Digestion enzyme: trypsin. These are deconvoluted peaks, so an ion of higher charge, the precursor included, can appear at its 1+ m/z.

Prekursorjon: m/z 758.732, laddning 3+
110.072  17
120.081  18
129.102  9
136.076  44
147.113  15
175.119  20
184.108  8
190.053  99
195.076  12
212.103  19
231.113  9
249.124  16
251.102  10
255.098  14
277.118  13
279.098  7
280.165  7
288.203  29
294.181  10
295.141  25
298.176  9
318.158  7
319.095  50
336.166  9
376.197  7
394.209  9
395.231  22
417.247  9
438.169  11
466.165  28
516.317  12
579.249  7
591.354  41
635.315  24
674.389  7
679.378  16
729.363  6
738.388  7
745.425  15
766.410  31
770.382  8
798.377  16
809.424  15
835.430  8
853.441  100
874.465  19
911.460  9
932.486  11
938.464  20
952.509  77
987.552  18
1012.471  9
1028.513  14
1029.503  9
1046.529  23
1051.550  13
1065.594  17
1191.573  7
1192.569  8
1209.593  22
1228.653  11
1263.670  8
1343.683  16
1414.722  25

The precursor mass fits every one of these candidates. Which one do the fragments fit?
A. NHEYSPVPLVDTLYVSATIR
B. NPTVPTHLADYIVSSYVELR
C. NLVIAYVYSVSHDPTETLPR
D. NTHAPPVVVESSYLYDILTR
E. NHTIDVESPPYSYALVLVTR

Which one? B, NPTVPTHLADYIVSSYVELR. A count of matched b and y ions gives 2 for A, 15 for B, 2 for C, 1 for D and 1 for E.

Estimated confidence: near certain, 99%
Explained peaks:
110.07 → imm(H)
136.08 → imm(Y)
175.12 → y1
184.11 → a2
195.08 → b2-17
212.10 → b2
251.10 → int(SY)
279.10 → int(DY)
280.17 → int(PTV-18)
288.20 → y2
295.14 → b3-18
298.18 → int(PTV)
318.16 → int(PTH-18)
336.17 → int(PTH)
394.21 → b4-18
395.23 → int(PTVP)
417.25 → y3
516.32 → y4
635.32 → int(PTHLAD)
679.38 → y5
729.36 → b7-18
766.41 → y6
835.43 → y7-18
853.44 → y7
952.51 → y8
1028.51 → b10-18
1029.50 → b10-17
1046.53 → b10
1065.59 → y9
1191.57 → b11-18
1192.57 → b11-17
1209.59 → b11
1228.65 → y10
1343.68 → y11
1414.72 → y12